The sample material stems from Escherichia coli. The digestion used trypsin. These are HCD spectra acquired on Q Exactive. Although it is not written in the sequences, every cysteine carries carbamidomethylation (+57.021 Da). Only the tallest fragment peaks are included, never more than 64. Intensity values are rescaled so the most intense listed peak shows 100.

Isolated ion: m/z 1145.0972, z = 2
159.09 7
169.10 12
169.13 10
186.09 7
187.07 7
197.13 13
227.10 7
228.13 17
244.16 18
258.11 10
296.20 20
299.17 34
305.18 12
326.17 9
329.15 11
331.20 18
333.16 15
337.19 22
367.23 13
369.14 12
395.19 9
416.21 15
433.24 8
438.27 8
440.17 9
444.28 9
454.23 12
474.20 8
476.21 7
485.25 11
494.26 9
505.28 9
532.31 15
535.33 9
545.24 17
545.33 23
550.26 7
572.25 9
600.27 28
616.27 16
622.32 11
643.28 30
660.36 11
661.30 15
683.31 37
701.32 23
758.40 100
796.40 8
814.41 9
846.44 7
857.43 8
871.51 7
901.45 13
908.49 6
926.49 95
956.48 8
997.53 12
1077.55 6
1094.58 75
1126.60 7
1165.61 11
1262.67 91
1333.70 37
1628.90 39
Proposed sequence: none found